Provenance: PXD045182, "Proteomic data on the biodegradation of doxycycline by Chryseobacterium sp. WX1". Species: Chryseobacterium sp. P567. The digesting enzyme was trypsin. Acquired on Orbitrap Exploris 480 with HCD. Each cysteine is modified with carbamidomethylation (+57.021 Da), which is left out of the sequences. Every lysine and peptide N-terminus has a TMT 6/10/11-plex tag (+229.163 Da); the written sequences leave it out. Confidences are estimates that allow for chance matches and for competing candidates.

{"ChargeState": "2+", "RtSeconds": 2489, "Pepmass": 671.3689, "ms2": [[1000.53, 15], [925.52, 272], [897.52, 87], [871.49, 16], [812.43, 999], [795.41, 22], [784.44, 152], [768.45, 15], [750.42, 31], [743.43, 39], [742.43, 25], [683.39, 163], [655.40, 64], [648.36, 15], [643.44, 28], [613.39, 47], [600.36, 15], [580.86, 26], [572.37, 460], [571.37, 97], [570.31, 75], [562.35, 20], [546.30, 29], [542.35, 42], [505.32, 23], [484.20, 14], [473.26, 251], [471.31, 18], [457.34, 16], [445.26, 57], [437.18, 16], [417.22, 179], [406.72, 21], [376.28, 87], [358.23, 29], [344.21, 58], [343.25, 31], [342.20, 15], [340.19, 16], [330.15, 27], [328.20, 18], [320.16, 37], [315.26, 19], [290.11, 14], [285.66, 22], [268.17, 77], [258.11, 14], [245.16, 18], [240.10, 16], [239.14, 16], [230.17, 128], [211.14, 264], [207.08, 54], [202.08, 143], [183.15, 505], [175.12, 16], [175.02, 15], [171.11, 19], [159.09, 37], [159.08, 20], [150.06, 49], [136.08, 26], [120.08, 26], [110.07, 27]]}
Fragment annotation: y1+ = 150.06; internal IG = 171.11; internal PI-CO = 183.15; y2+ = 207.08; internal PI = 211.14; intact tag = 230.17; internal PIG = 268.17; y3+ = 320.16; internal EPI = 340.19; b1+ = 344.21; y4+ = 417.22; a2+ = 445.26; b2+ = 473.26; b3+ = 570.31; a4+ = 655.40; b4+ = 683.39; a5+ = 784.44; b5-NH3+ = 795.41; b5+ = 812.43; a6+ = 897.52; b6+ = 925.52
Best candidate: NEPIEIPIGM
Posterior probability: 99%
Competing matches: none close
Modified residues: only the fixed ones; Elemental formula: C57[13C]4H101N12[15N]O18S; Precursor error: +1.5 ppm; Bond coverage: 9 of 9; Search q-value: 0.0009; Measured neutral mass: 1340.723 Da; Termini: one end was not made by the enzyme; Residues whose order the peaks leave open: none